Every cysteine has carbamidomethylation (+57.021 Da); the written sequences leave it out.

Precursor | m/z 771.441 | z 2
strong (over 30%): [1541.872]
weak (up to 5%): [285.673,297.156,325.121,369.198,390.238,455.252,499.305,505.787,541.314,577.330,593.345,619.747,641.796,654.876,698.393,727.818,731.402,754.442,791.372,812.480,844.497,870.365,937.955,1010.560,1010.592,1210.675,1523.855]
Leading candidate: RLTQAQLAQAAGVSK
Probability: 90%
Elemental formula: C65H116N22O21 | Monoisotopic mass: 1540.8685 Da | Bond coverage: 7 of 14 | Species: Caulobacter vibrioides | Observed mass: 1540.867 Da | Stretches of unproven order: R1-Q4, A5-Q6, A8-Q9, G12-V13, S14-K15
Labelled peaks: 390.238 y4, 499.305 b4, 505.787 b9(2+), 541.314 b10(2+), 577.330 y12-H2O(2+), 654.876 b13(2+), 698.393 b6, 731.402 y8, 844.497 y9, 1010.560 b9

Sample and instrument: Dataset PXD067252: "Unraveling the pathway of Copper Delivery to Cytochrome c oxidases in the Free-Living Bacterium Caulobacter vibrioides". Species of origin: Caulobacter vibrioides NA1000. Experimental condition: strain: NA1000; material: whole cells. Proteins were cut into peptides with trypsin. Recorded on timsTOF Pro.